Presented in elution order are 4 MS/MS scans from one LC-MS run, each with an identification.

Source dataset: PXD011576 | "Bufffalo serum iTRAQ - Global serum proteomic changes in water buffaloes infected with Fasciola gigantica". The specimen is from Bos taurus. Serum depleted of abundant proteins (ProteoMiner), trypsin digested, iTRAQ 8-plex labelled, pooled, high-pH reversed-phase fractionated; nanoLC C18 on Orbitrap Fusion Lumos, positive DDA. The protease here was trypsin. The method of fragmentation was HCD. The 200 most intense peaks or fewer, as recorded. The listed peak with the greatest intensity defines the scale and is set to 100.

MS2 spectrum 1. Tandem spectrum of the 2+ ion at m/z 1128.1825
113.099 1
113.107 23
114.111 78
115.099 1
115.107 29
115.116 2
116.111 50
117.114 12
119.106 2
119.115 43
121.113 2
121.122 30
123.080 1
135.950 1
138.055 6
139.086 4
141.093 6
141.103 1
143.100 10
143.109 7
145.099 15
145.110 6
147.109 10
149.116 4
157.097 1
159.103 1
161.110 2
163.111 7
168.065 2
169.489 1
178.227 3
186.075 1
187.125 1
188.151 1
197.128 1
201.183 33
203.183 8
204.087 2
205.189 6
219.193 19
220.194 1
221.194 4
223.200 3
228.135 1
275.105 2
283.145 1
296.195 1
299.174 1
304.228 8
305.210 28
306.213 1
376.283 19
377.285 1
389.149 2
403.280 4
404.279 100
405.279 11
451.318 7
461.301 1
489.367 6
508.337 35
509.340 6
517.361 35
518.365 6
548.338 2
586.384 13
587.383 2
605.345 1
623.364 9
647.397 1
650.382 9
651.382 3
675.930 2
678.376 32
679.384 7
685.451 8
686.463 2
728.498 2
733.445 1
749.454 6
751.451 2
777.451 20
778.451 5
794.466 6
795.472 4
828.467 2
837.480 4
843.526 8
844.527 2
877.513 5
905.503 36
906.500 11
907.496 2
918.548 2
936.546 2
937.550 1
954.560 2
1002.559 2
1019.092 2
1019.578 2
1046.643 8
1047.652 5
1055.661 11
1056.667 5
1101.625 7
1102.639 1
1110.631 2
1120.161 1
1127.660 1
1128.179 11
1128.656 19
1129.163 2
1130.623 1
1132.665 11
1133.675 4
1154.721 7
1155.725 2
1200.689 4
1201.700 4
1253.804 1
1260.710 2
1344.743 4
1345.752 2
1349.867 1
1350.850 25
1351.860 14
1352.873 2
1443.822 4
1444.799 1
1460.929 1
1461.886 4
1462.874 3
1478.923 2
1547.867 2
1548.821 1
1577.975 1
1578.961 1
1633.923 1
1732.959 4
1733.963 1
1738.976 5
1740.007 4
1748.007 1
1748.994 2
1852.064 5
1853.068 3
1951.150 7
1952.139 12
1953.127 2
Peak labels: 113.107 (reporter ion) | 114.111 (reporter ion) | 115.107 (reporter ion) | 115.116 (reporter ion) | 116.111 (reporter ion) | 117.114 (reporter ion) | 119.106 (reporter ion) | 119.115 (reporter ion) | 121.113 (reporter ion) | 121.122 (reporter ion) | 197.128 (int(PV)) | 228.135 (int(VQ)) | 275.105 (int(IC[+58.0055])) | 296.195 (int(PVV)) | 305.210 (cleaved tag) | 306.213 (cleaved tag 13C) | 376.283 (a1) | 377.285 (a1 13C) | 389.149 (int(C[+58.0055]VQ)) | 404.279 (b1) | 405.279 (b1 13C) | 451.318 (y1) | 489.367 (a2) | 508.337 (y2) | 509.340 (y2 13C) | 517.361 (b2) | 518.365 (b2 13C) | 605.345 (y3-H2O) | 623.364 (y3) | 647.397 (int(VK[+304.2054]D)) | 650.382 (a3) | 651.382 (a3 13C) | 675.930 (y7^2) | 678.376 (b3) | 679.384 (b3 13C) | 728.498 (int(PVVK[+304.2054])) | 749.454 (a4) | 777.451 (b4) | 778.451 (b4 13C) | 877.513 (a5) | 905.503 (b5) | 906.500 (b5 13C) | 907.496 (b5 13C2) | 1002.559 (b6) | 1055.661 (y4) | 1056.667 (y4 13C) | 1101.625 (b7) | 1128.179 (p^2) | 1154.721 (y5) | 1155.725 (y5 13C) | 1200.689 (b8) | 1201.700 (b8 13C) | 1253.804 (y6) | 1350.850 (y7) | 1351.860 (y7 13C) | 1352.873 (y7 13C2) | 1461.886 (y8-NH3) | 1478.923 (y8) | 1577.975 (y9) | 1738.976 (y10) | 1748.007 (b10) | 1852.064 (y11) | 1853.068 (y11 13C)
Candidate sequences:
  [+304.2054]-VIC[+58.0055]VQPVVK[+304.2054]DGK[+304.2054], probable
From protein: C4b-binding protein alpha chain (C4BPA, Q28065) | Taxon: Bos taurus

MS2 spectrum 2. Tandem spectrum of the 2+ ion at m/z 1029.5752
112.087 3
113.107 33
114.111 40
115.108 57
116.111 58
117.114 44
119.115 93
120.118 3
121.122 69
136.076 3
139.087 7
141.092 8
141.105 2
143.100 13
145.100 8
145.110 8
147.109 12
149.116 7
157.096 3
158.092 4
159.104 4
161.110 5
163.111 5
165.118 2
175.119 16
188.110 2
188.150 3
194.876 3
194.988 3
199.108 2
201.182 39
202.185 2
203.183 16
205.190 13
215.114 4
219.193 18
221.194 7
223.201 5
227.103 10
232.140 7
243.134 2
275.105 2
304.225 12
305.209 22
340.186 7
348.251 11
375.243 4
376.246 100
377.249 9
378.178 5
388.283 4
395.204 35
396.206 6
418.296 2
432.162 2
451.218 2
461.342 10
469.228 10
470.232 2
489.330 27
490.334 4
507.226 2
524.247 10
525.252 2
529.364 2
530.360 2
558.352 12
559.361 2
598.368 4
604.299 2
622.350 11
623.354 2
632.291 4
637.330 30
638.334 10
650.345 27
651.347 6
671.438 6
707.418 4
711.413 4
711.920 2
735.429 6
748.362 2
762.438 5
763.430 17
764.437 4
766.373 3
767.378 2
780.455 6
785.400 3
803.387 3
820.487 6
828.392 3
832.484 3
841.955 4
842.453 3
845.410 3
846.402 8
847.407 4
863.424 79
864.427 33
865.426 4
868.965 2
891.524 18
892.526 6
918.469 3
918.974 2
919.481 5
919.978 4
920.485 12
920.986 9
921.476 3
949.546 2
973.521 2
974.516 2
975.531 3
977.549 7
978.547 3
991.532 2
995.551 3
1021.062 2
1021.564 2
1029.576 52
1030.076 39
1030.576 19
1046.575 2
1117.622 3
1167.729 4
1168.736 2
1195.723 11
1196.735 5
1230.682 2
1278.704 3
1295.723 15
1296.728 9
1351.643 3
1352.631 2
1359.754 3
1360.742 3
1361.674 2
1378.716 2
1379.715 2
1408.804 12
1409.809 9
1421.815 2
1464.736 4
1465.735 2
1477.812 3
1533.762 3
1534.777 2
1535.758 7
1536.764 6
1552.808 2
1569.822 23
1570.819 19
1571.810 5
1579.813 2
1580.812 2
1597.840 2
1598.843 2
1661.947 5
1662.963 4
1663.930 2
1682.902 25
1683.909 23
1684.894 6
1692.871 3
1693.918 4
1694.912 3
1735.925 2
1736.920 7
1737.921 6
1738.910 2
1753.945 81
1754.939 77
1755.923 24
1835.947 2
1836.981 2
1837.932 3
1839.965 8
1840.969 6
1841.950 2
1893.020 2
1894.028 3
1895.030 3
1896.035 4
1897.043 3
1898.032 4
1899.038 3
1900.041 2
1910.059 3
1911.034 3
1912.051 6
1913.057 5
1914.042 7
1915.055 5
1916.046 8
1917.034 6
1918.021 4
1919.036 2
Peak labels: 112.087 (immonium R-NH3) | 113.107 (reporter ion) | 114.111 (reporter ion) | 115.108 (reporter ion) | 116.111 (reporter ion) | 117.114 (reporter ion) | 119.115 (reporter ion) | 120.118 (reporter ion) | 121.122 (reporter ion) | 136.076 (immonium Y) | 158.092 (y1-NH3) | 175.119 (y1) | 199.108 (int(PE-CO)) | 215.114 (y2-NH3) | 227.103 (int(PE)) | 232.140 (y2) | 243.134 (int(EI)) | 275.105 (int(LC[+58.0055])) | 340.186 (int(PEI)) | 348.251 (a1) | 376.246 (b1) | 377.249 (b1 13C) | 378.178 (y3-NH3) | 395.204 (y3) | 396.206 (y3 13C) | 461.342 (a2) | 469.228 (int(PEIE)) | 470.232 (int(PEIE) 13C) | 489.330 (b2) | 490.334 (b2 13C) | 507.226 (y4-NH3) | 524.247 (y4) | 525.252 (y4 13C) | 530.360 (int(K[+304.2054]P)) | 622.350 (a3) | 623.354 (a3 13C) | 632.291 (int(PEIEY)) | 637.330 (y5) | 638.334 (y5 13C) | 650.345 (b3) | 651.347 (b3 13C) | 711.413 (b7^2) | 711.920 (b7^2 13C) | 748.362 (y6-H2O) | 763.430 (b4) | 764.437 (b4 13C) | 766.373 (y6) | 767.378 (y6 13C) | 785.400 (y10^2) | 820.487 (int(LC[+58.0055]LK[+304.2054])) | 832.484 (b9^2) | 841.955 (y11^2) | 842.453 (y11^2 13C) | 845.410 (y7-H2O) | 846.402 (y7-NH3) | 847.407 (y7-NH3 13C) | 863.424 (y7) | 864.427 (y7 13C) | 865.426 (y7 13C2) | 1021.062 (p-NH3^2) | 1021.564 (p-NH3^2 13C) | 1029.576 (p^2) | 1030.076 (p^2 13C) | 1030.576 (p^2 13C2) | 1167.729 (a5) | 1168.736 (a5 13C) | 1195.723 (b5) | 1196.735 (b5 13C) | 1278.704 (y8-NH3) | 1295.723 (y8) | 1296.728 (y8 13C) | 1408.804 (y9) | 1409.809 (y9 13C) | 1421.815 (b7) | 1552.808 (y10-NH3) | 1569.822 (y10) | 1570.819 (y10 13C) | 1571.810 (y10 13C2) | 1663.930 (b9) | 1682.902 (y11) | 1683.909 (y11 13C)
Candidate sequences:
  [+304.2054]-ALC[+58.0055]LK[+304.2054]PEIEYGR, probable

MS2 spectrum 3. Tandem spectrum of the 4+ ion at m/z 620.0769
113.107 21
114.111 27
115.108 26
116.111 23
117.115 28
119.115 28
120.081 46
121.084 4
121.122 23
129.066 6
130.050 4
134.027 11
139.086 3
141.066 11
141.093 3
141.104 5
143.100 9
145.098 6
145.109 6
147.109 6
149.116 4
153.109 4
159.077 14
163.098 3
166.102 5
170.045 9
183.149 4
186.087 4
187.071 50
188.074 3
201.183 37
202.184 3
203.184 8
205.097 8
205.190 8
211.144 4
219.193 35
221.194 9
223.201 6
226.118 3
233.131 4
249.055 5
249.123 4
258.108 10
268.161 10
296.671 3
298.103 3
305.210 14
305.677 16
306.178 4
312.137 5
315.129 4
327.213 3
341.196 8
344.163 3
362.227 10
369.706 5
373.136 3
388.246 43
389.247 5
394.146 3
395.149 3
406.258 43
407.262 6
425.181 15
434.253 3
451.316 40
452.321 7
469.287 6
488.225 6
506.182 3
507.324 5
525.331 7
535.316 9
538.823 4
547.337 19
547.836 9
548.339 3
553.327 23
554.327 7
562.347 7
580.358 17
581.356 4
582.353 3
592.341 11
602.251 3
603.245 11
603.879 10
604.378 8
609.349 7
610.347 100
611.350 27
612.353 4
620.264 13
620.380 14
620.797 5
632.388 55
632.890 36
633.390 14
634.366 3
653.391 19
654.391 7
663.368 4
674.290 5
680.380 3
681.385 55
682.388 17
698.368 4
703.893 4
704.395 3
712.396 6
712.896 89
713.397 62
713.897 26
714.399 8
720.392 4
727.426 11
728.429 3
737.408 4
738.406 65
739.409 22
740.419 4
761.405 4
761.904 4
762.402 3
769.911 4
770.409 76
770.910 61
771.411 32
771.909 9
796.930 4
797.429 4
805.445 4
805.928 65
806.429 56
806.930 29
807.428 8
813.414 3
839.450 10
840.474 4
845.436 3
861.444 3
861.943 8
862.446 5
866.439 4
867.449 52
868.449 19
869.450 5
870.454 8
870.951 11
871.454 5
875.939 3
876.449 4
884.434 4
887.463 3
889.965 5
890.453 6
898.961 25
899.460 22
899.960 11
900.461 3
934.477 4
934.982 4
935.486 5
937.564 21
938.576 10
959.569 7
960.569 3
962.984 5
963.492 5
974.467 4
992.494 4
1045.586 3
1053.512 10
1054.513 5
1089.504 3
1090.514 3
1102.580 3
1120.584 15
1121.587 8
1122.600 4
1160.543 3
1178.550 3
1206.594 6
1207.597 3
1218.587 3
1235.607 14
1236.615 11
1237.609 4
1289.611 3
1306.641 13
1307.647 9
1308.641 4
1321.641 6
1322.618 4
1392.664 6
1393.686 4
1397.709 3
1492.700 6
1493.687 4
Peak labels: 113.107 (reporter ion) | 114.111 (reporter ion) | 115.108 (reporter ion) | 116.111 (reporter ion) | 117.115 (reporter ion) | 119.115 (reporter ion) | 121.122 (reporter ion) | 129.066 (int(GA)) | 159.077 (int(GE-CO)) | 183.149 (int(PL-CO)) | 186.087 (int(GAG)) | 187.071 (int(GE)) | 188.074 (int(GE) 13C) | 205.097 (int(FG)) | 211.144 (int(PL)) | 258.108 (int(AGE)) | 305.210 (cleaved tag) | 315.129 (int(GAGE)) | 327.213 (int(GLR)) | 373.136 (int(GEAD)) | 406.258 (b1) | 407.262 (b1 13C) | 451.316 (y1) | 452.321 (y1 13C) | 469.287 (y5^2) | 488.225 (int(C[+58.0055]GLR)) | 525.331 (a2) | 535.316 (b2-H2O) | 538.823 (y6-NH3^2) | 547.337 (y6^2) | 547.836 (y6^2 13C) | 548.339 (y6^2 13C2) | 553.327 (b2) | 554.327 (b2 13C) | 562.347 (y2-H2O) | 580.358 (y2) | 581.356 (y2 13C) | 592.341 (b3-H2O) | 603.879 (y7^2) | 604.378 (y7^2 13C) | 610.347 (b3) | 611.350 (b3 13C) | 612.353 (b3 13C2) | 632.388 (y8^2) | 632.890 (y8^2 13C) | 633.390 (y8^2 13C2) | 653.391 (a4) | 654.391 (a4 13C) | 663.368 (b4-H2O) | 681.385 (b4) | 682.388 (b4 13C) | 703.893 (y9-H2O^2) | 704.395 (y9-H2O^2 13C) | 712.896 (y9^2) | 713.397 (y9^2 13C) | 713.897 (y9^2 13C2) | 714.399 (y9^2 13C3) | 720.392 (b5-H2O) | 727.426 (y3) | 728.429 (y3 13C) | 738.406 (b5) | 739.409 (b5 13C) | 740.419 (b5 13C2) | 761.405 (y10-H2O^2) | 761.904 (y10-H2O^2 13C) | 762.402 (y10-H2O^2 13C2) | 770.409 (y10^2) | 770.910 (y10^2 13C) | 771.411 (y10^2 13C2) | 771.909 (y10^2 13C3) | 796.930 (y11-H2O^2) | 797.429 (y11-H2O^2 13C) | 805.928 (y11^2) | 806.429 (y11^2 13C) | 806.930 (y11^2 13C2) | 807.428 (y11^2 13C3) | 839.450 (a6) | 861.444 (y12-H2O^2) | 861.943 (y12-NH3^2) | 862.446 (y12-NH3^2 13C) | 867.449 (b6) | 868.449 (b6 13C) | 869.450 (b6 13C2) | 870.454 (y12^2) | 870.951 (y12^2 13C) | 871.454 (y12^2 13C2) | 875.939 (b14^2) | 876.449 (b14^2 13C) | 890.453 (y13-NH3^2) | 898.961 (y13^2) | 899.460 (y13^2 13C) | 899.960 (y13^2 13C2) | 900.461 (y13^2 13C3) | 934.477 (y14^2) | 934.982 (y14^2 13C) | 935.486 (y14^2 13C2) | 937.564 (y5) | 938.576 (y5 13C) | 962.984 (y15^2) | 963.492 (y15^2 13C) | 1053.512 (b8) | 1054.513 (b8 13C)
Candidate sequences:
  [+304.2054]-TFGAGEADC[+58.0055]GLRPLFEK[+304.2054], probable
From protein: Prothrombin (F2, P00735) | Taxon: Bos taurus

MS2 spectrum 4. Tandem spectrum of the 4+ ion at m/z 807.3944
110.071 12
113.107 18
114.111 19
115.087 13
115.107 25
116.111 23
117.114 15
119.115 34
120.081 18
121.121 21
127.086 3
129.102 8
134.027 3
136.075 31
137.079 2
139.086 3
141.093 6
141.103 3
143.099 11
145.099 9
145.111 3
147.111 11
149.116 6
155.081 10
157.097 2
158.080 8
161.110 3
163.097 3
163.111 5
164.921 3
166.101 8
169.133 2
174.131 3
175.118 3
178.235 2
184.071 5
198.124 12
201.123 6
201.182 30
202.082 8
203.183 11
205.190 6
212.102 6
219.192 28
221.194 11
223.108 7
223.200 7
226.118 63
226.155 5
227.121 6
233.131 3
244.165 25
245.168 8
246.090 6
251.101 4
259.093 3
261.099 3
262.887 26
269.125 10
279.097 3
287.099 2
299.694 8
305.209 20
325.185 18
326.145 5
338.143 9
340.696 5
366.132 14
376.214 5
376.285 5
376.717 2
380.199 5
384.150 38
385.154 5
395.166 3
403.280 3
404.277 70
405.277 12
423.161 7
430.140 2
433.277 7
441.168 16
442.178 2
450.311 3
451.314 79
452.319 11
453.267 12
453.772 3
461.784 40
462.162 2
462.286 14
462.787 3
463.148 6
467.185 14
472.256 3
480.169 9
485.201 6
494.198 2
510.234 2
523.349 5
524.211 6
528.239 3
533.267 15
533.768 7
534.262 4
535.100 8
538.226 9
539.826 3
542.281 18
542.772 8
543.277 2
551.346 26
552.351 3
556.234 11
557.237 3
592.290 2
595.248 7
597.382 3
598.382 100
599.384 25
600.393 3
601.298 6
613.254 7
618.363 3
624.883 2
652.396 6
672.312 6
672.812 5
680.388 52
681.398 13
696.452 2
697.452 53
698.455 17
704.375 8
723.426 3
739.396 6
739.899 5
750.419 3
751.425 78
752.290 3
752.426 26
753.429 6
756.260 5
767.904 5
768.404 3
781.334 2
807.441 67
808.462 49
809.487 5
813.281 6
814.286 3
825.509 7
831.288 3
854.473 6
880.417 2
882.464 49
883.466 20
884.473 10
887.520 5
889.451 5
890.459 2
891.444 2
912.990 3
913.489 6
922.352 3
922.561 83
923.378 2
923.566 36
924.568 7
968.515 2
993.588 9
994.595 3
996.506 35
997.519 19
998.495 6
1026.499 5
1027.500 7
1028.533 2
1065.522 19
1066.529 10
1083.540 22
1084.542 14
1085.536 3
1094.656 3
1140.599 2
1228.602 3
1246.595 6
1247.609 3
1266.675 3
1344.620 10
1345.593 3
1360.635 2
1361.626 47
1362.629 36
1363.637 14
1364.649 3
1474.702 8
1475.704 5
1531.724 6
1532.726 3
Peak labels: 113.107 (reporter ion) | 114.111 (reporter ion) | 115.107 (reporter ion) | 116.111 (reporter ion) | 117.114 (reporter ion) | 119.115 (reporter ion) | 121.121 (reporter ion) | 127.086 (int(GP-CO)) | 136.075 (immonium Y) | 137.079 (immonium Y 13C) | 155.081 (int(GP)) | 184.071 (int(NS-H2O)) | 198.124 (int(PQ-CO)) | 202.082 (int(NS)) | 212.102 (int(GPG)) | 223.108 (int(SY-CO)) | 226.118 (int(PQ)) | 227.121 (int(PQ) 13C) | 246.090 (int(MN)) | 251.101 (int(SY)) | 279.097 (int(YD)) | 287.099 (int(GGGD)) | 299.694 (y2^2) | 305.209 (cleaved tag) | 325.185 (int(PQV)) | 376.285 (a1) | 384.150 (int(PGGGD)) | 385.154 (int(PGGGD) 13C) | 404.277 (b1) | 405.277 (b1 13C) | 451.314 (y1) | 452.319 (y1 13C) | 453.267 (y5-NH3^2) | 453.772 (y5-NH3^2 13C) | 461.784 (y5^2) | 462.286 (y5^2 13C) | 462.787 (y5^2 13C2) | 480.169 (int(NSYD)) | 523.349 (a2) | 551.346 (b2) | 552.351 (b2 13C) | 598.382 (y2) | 599.384 (y2 13C) | 600.393 (y2 13C2) | 652.396 (a3) | 680.388 (b3) | 681.398 (b3 13C) | 697.452 (y3) | 698.455 (y3 13C) | 723.426 (a4) | 739.396 (y12^2) | 739.899 (y12^2 13C) | 751.425 (b4) | 752.426 (b4 13C) | 753.429 (b4 13C2) | 767.904 (y13^2) | 768.404 (y13^2 13C) | 825.509 (y4) | 854.473 (a5) | 882.464 (b5) | 883.466 (b5 13C) | 884.473 (b5 13C2) | 922.561 (y5) | 923.566 (y5 13C) | 924.568 (y5 13C2) | 968.515 (a6) | 993.588 (y6) | 994.595 (y6 13C) | 996.506 (b6) | 1065.522 (b7-H2O) | 1066.529 (b7-H2O 13C) | 1083.540 (b7) | 1084.542 (b7 13C) | 1246.595 (b8) | 1247.609 (b8 13C) | 1361.626 (b9) | 1362.629 (b9 13C) | 1363.637 (b9 13C2) | 1364.649 (b9 13C3) | 1474.702 (b10) | 1475.704 (b10 13C) | 1531.724 (b11) | 1532.726 (b11 13C)
Candidate sequences:
  [+304.2054]-VFEAMNSYDLGC[+58.0055]GPGGGDTAPQVFK[+304.2054], probable